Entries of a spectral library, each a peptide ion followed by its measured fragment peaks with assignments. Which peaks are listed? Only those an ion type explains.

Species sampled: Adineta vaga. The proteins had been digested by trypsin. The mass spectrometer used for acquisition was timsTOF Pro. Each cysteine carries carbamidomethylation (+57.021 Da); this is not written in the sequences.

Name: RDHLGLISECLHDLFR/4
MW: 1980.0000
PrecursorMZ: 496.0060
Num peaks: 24
366.178 9 int. DHL
381.199 29 a3
409.194 73 b3
435.272 28 y3
502.271 8 b9-H2O^2+
522.277 16 b4
533.275 10 y4-NH3
536.756 8 y8-NH3^2+
545.265 8 y8^2+
550.298 42 y4
579.306 100 b5
588.778 59 y9^2+
645.315 10 y10^2+
645.822 13 y10^2+ isotope
664.388 24 a6
670.331 10 y5-NH3
687.359 72 y5
692.385 17 b6
730.367 23 y12^2+
800.443 24 y6
960.470 10 y7
961.480 12 y7 isotope
1089.517 8 y8
1176.544 35 y9
Conf.: 99%

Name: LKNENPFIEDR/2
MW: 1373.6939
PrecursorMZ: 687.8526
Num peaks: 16
290.145 13 y2
356.227 14 b3
457.276 12 a4
470.247 10 b8-NH3^2+
485.273 19 b4
582.290 12 b5-NH3
599.312 14 b5
600.790 10 b10^2+
622.303 12 y10-H2O^2+
631.314 23 y10^2+
678.846 41 prec-H2O^2+
679.343 78 y5
776.393 100 y6
890.438 48 y7
1019.473 33 y8
1133.530 51 y9
Conf.: 99%